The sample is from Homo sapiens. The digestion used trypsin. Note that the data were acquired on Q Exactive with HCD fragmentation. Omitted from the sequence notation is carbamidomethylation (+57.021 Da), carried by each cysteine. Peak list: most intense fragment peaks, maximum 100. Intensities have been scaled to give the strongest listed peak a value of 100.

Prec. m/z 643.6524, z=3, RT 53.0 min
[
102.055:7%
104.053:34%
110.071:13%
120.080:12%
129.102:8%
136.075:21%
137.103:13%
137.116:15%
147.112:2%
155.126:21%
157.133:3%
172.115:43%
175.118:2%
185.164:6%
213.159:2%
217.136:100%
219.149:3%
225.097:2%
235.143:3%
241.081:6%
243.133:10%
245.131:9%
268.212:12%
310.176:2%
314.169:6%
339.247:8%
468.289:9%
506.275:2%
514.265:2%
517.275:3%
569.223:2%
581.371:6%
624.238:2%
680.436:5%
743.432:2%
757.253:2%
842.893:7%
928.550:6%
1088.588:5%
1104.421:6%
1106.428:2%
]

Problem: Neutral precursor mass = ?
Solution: 1927.935 Da, i.e. (m/z − 1.00728) × 3.

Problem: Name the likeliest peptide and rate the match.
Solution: MIEENSHCTFVIEALK(+8) [0.99]

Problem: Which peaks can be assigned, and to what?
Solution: 102.055 [E immonium], 104.053 [M immonium], 110.071 [H immonium], 120.080 [F immonium], 137.116 [y(1)-18], 155.126 [y(1)], 185.164 [int. VI-28], 213.159 [int. VI], 217.136 [a(2)], 225.097 [int. SH], 243.133 [int. IE], 245.131 [b(2)], 268.212 [y(2)], 314.169 [int. IEA], 339.247 [y(3)], 468.289 [y(4)], 581.371 [y(5)], 680.436 [y(6)], 842.893 [y(14)^2], 928.550 [y(8)], 1088.588 [y(9)]

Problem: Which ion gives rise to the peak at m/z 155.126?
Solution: The identity of the m/z 155.126 peak is y(1): the last residue (K), charge 1+.

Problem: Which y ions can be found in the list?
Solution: y1, y2, y3, y4, y5, y6, y8, y9 and y14.

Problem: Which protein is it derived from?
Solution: DNA-directed RNA polymerase I subunit RPA49 (POLR1E, Q9GZS1), residues 246 to 261.